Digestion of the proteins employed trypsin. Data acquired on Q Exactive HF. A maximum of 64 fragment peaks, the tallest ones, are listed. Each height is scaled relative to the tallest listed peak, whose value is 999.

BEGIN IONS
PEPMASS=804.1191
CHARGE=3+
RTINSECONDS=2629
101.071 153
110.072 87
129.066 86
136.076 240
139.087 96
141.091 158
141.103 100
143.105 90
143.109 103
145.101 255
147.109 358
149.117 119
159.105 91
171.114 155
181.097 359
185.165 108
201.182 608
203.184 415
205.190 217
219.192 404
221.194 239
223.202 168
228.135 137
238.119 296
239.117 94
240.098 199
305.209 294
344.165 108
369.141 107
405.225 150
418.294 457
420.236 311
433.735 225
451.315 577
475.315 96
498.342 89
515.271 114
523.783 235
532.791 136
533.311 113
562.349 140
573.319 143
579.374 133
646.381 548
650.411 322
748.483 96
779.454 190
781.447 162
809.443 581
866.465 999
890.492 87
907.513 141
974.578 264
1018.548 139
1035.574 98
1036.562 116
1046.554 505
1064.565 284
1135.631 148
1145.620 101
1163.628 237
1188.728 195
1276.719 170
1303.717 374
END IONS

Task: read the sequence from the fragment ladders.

The 3+ precursor at m/z 804.1191 corresponds to a neutral mass of 2409.335 Da.

y ladder, starting at 19.018 for water plus a proton, read from the C-terminus:
y1 451.315: +432.297 = K(+304.21)
y2 579.374: +128.059 = Q
y3 650.411: +71.037 = A
y4 779.454: +129.043 = E
y5 907.513: +128.059 = Q
y6 1035.574: +128.061 = Q
Step from the last y ion to MH+: 1374.77 = unidentified residues

The b ladder begins at 1.007 (a proton) and is read from the N-terminus:
b1 418.294: +417.287 = L/I with the terminal +304.21
b2 475.315: +57.021 = G
b4 646.381: +171.066 = perhaps G + N (order unknown)
b5 809.443: +163.062 = Y
b6 866.465: +57.022 = G
b8 1064.565: +198.100 = perhaps P + T (order unknown)
b9 1163.628: +99.063 = V
b10 1276.719: +113.091 = L/I

From b 1276.719, y 1035.574 and the neutral mass: 99.06 = V

Combined: [+304.2054]-LG[gap 171.066]YG[gap 198.100]VLVQQEAQK[+304.2054]. These steps give only the mass of each gap. Read L as L or I.

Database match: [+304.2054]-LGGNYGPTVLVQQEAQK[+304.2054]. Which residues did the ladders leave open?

GN accounts for the 171.066 gap (calc. 171.064).
PT accounts for the 198.100 gap (calc. 198.100).
Its calculated mass is 2409.348 Da, and the precursor gives 2409.335.

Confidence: 99%
Ion assignments:
mz,ion
101.071,Imm-Q
136.076,Imm-Y
228.135,internal VQ
305.209,whole tag
418.294,b1
451.315,y1
475.315,b2
562.349,y2-NH3
579.374,y2
646.381,b4
650.411,y3
779.454,y4
781.447,a5
809.443,b5
866.465,b6
890.492,y5-NH3
907.513,y5
1018.548,y6-NH3
1035.574,y6
1046.554,b8-H2O
1064.565,b8
1135.631,a9
1145.620,b9-H2O
1163.628,b9
1276.719,b10